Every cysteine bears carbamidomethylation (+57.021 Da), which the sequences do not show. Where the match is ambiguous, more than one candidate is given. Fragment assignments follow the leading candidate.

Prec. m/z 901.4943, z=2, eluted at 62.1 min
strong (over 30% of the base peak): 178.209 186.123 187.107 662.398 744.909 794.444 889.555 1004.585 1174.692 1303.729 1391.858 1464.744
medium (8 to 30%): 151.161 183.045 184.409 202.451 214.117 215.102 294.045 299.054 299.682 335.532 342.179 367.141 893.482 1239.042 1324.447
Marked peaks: 662.398 -> y5; 889.555 -> y7; 1004.585 -> y8; 1174.692 -> y10; 1303.729 -> y11; 744.909 -> y13 2+; 794.444 -> y14 2+; 215.102 -> b2; 187.107 -> a2
Best candidate: DVVGQEGLDKVFQVLR
Estimated confidence: 0.90
Modified residues: none
Theoretical neutral mass: 1800.9734 Da
Precursor mass error: +0.4 ppm
Intensity explained: 51%
Backbone bonds with an ion: 7 of 15
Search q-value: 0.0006
Source protein: RNA polymerase-binding transcription factor CarD (carD, A0R561)
Residues whose order the peaks leave open: D1-V2, G4-Q5, G7-L8, K10-V11, F12-R16

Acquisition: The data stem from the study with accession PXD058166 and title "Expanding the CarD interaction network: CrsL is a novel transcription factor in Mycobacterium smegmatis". The sample was prepared from Mycolicibacterium smegmatis. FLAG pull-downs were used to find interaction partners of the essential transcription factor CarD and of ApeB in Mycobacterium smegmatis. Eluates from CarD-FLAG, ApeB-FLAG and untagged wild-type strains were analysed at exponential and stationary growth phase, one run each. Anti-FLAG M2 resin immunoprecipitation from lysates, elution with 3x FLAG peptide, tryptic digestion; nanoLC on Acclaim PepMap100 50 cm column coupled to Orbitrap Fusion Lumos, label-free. The sample: material: cells; genotype: CarD-FLAG; treatment: anhydrotetracycline induction; dose: 1 ng/mL anhydrotetracycline; time: exponential phase (6 h); medium: Middlebrook 7H9 with 0.2% glycerol and 0.05% Tween 80; extract: anti-FLAG immunoprecipitation eluate. Digest: trypsin. For these measurements the instrument was Orbitrap Fusion Lumos and fragmentation was done by HCD.